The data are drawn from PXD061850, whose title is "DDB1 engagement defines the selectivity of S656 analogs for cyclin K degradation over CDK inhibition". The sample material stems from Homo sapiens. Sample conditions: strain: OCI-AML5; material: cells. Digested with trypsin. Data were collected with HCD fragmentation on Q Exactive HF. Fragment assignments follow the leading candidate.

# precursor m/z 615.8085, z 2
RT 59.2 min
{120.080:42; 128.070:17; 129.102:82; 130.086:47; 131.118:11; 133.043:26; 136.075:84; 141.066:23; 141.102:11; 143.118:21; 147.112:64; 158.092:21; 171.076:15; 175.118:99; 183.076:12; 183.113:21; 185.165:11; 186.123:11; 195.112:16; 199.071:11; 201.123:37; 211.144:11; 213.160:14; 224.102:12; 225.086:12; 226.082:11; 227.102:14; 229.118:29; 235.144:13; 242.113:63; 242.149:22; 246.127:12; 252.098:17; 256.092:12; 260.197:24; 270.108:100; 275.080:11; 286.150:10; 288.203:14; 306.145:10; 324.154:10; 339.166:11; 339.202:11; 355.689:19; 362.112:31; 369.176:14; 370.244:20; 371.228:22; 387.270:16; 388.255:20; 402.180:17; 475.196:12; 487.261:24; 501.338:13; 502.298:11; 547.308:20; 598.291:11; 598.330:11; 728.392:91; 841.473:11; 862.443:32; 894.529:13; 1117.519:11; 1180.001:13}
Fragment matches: 128.070 [a1]; 129.102 [y1-H2O]; 130.086 [y1-NH3]; 133.043 [immonium C(cam)]; 147.112 [y1]; 242.113 [a2]; 252.098 [b2-H2O]; 260.197 [y2]; 270.108 [b2]; 362.112 [internal SNC[Carbamidomethyl]]; 369.176 [b3]; 370.244 [y3-H2O]; 371.228 [y3-NH3]; 388.255 [y3]; 402.180 [internal C[Carbamidomethyl]IQ]; 475.196 [internal SNC[Carbamidomethyl]I]; 501.338 [y4]; 862.443 [y7]
First choice: [Delta:H(2)C(2)]-ENVSNC[Carbamidomethyl]IQLK 90%
Precursor error: -4.0 ppm | Share of listed intensity explained: 40% | Bond coverage: 6 of 9 | From protein: Malignant T-cell-amplified sequence 1 (MCTS1, Q9ULC4) | Organism: Homo sapiens | Order not shown by the fragments: E1-N2, S4-C6